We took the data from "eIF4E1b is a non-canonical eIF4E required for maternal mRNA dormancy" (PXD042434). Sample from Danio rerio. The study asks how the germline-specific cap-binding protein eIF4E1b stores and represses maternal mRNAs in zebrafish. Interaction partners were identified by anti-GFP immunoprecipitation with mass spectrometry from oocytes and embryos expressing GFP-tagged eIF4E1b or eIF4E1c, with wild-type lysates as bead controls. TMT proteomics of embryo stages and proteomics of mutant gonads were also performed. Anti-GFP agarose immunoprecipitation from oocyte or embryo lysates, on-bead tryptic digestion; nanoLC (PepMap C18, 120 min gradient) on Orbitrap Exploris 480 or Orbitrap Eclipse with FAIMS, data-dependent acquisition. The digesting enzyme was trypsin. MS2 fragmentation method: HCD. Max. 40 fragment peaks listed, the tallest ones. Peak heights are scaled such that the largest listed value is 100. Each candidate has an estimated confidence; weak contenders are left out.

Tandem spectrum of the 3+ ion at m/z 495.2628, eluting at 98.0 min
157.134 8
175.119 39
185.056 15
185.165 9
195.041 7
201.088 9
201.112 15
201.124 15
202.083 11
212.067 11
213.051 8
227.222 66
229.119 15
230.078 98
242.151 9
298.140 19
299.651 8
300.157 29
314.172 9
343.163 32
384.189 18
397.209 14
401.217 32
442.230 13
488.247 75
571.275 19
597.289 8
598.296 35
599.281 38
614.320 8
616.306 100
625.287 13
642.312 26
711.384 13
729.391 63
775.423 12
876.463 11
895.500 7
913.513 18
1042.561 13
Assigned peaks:
mz,ion
175.119,y1
201.088,EA internal
201.112,y3^2
201.124,VE-CO internal
202.083,a2
212.067,b2-H2O
213.051,b2-NH3
229.119,VE internal
230.078,b2
242.151,IQ internal
299.651,y5-H2O^2
300.157,VEA internal
314.172,EAI internal
343.163,b3
384.189,y3-NH3
401.217,y3
442.230,b4
488.247,y4
571.275,b5
598.296,y5-H2O
599.281,y5-NH3
614.320,a6
616.306,y5
625.287,b6-NH3
642.312,b6
711.384,y6-H2O
729.391,y6
895.500,y8-H2O
913.513,y8
1042.561,y9
Peptide call: DNIVEAIIQSPER
Estimated probability: 0.99
Other candidates: none
Modified residues: none | Monoisotopic mass: 1482.7678 Da | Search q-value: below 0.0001 | Taxon: Danio rerio | Stretches of unproven order: D1-N2, P11-E12